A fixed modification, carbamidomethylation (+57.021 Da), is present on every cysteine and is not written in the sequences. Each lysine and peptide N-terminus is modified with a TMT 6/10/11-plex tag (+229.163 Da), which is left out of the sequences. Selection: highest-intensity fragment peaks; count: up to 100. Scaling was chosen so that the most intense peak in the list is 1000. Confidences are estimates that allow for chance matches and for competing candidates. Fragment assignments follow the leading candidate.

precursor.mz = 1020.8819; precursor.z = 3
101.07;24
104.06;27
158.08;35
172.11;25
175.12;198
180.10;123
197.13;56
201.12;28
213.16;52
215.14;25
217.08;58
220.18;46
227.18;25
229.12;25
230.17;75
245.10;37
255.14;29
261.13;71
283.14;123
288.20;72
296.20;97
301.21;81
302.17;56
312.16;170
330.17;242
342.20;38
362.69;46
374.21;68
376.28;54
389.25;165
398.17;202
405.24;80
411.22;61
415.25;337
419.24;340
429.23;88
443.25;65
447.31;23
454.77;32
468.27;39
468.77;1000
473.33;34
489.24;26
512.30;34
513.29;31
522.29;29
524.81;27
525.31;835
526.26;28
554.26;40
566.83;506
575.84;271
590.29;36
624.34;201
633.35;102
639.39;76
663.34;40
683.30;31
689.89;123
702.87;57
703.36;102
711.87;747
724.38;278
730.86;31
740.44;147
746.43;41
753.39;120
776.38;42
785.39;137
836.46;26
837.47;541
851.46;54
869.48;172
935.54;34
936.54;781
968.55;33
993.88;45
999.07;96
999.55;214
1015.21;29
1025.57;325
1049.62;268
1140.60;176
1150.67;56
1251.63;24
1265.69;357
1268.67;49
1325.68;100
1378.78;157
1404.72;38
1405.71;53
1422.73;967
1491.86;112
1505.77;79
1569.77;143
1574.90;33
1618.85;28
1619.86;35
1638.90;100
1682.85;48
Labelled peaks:
* 175.12 = y1 +R
* 288.20 = y2 +I
* 389.25 = y3 +T
* 639.39 = y5 +IH
* 740.44 = y6 +T
* 869.48 = y7 +E
* 968.55 = y8 +V
* 1025.57 = y9 +G
* 513.29 = y9 2+
* 1140.60 = y10 +D
* 1268.67 = y11 +Q
* 1325.68 = y12 +G
* 663.34 = y12 2+
* 1422.73 = y13 +P
* 711.87 = y13 2+
* 1569.77 = y14 +M(ox)
* 785.39 = y14 2+
* 1682.85 = y15 +I
* 301.21 = b1 +A
* 415.25 = b2 +N
* 512.30 = b3 +P
* 724.38 = b5 +PD
* 837.47 = b6 +I
* 936.54 = b7 +V
* 1049.62 = b8 +I
* 1150.67 = b9 +T
* 1265.69 = b10 +D
* 1378.78 = b11 +I
* 1491.86 = b12 +I
* 1638.90 = b13 +M(ox)
* 255.14 = y4-NH3 2+
* 1251.63 = y11-NH3
* 1404.72 = y13-H2O
* 1405.71 = y13-NH3
* 702.87 = y13-H2O 2+
* 703.36 = y13-NH3 2+
* 1505.77 = y14-CH4SO
* 753.39 = y14-CH4SO 2+
* 776.38 = y14-H2O 2+
* 1618.85 = y15-CH4SO
* 1574.90 = b13-CH4SO
* 999.55 = precursor-CH4SO 3+
* 1015.21 = precursor-NH3 3+
* 197.13 = internal IT-H2O
* 201.12 = internal DI-CO
* 213.16 = internal IV
* 215.14 = internal IT
* 217.08 = internal TD
* 227.18 = internal II
* 229.12 = internal DI
* 245.10 = internal M(ox)P
* 261.13 = internal IM(ox)
* 283.14 = internal PGQ
* 312.16 = internal ITD-H2O
* 330.17 = internal ITD
* 342.20 = internal DII
* 374.21 = internal IIM(ox)
* 398.17 = internal PGQD
* 429.23 = internal VITD
* 443.25 = internal ITDI
* 489.24 = internal DIIM(ox)
* 522.29 = internal PPDIV
* 554.26 = internal PGQDGV
* 101.07 = imm(Q)
* 230.17 = intact tag
* 1619.86 = y15-CH4SO isotope
Plausible peptides:
1. ANPPDIVITDIIM(ox)PGQDGVETIHTIR - secure, 99%
Chemical formula: C131[13C]4H223N34[15N]O43S
Monoisotopic mass: 3059.6164 Da
Matched intensity: 67%
Organism: Oceanidesulfovibrio marinus
Neutral mass: 3059.624 Da

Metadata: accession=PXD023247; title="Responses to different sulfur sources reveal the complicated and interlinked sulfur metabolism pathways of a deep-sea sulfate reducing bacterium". Organism(s): Oceanidesulfovibrio marinus. The proteins underwent trypsin digestion. Fragmentation by HCD; spectra measured on Q Exactive Plus.